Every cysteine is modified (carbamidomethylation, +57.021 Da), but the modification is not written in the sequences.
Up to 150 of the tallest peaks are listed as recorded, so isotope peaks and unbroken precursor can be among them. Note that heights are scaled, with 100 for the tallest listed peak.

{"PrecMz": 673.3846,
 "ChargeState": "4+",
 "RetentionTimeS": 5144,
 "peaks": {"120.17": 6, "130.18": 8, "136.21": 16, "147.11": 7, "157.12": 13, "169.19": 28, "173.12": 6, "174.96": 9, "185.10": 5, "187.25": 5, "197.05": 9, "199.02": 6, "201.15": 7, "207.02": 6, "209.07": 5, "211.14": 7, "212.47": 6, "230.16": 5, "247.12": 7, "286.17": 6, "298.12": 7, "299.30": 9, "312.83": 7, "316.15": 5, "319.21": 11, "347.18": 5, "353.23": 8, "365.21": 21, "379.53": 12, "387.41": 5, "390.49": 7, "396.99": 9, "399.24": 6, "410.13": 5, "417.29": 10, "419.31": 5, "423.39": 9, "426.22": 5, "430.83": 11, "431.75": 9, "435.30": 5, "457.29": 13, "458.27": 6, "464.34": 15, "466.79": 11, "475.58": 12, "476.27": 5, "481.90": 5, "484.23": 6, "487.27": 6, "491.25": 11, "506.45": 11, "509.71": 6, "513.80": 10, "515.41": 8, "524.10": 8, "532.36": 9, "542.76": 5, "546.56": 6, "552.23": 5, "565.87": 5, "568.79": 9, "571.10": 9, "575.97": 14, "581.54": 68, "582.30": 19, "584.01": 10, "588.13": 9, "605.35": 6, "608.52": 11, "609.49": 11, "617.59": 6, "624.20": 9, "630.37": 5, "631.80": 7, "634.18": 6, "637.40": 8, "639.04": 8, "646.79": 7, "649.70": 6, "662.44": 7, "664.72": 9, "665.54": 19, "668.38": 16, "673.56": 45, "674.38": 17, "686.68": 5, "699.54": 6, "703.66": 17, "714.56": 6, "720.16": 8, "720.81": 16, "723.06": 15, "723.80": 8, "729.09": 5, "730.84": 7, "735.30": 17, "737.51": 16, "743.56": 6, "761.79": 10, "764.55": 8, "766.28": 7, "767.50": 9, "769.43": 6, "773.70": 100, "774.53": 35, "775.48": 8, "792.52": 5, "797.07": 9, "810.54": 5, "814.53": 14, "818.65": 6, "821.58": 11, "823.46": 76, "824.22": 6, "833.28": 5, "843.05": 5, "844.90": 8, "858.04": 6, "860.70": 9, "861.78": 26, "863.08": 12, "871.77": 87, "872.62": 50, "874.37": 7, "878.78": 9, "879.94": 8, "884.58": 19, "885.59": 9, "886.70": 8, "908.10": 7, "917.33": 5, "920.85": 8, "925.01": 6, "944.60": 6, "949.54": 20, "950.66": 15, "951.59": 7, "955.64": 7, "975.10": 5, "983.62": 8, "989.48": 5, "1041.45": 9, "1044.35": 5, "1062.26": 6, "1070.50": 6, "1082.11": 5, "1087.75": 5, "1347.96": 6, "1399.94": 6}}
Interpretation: LLAHATLTGAPVTVETAETAIRDLVK
Match confidence: 99%
Runners-up: none in contention
Calculated monoisotopic mass: 2689.5014 Da
Mass error: +2.9 ppm
Stretches of unproven order: L1-A3, T6-T8, G9-A10, V14-T19, R22-V25
What each peak is:
* 130.18 = y1-NH3
* 147.11 = y1
* 298.12 = b3
* 417.29 = b4-H2O
* 435.30 = b4
* 457.29 = y4-NH3
* 475.58 = b10++
* 506.45 = b5
* 524.10 = b11++
* 581.54 = y16+++
* 624.20 = b13++ or y18+++
* 630.37 = y5
* 723.06 = y13++
* 743.56 = y6
* 773.70 = y14++
* 814.53 = y7
* 821.58 = b8
* 823.46 = y15++
* 871.77 = y16++
* 949.54 = b10
* 950.66 = b10 13C

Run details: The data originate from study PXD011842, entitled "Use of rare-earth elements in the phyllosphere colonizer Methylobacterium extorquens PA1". The sample under study is from Methylorubrum extorquens PA1. Sample conditions: strain: PA1; material: bacterial cells. The proteins were cleaved with trypsin. The fragmentation method was HCD, and the measurements were made on Orbitrap Fusion. The fragment scans are low resolution (about ±0.5 m/z).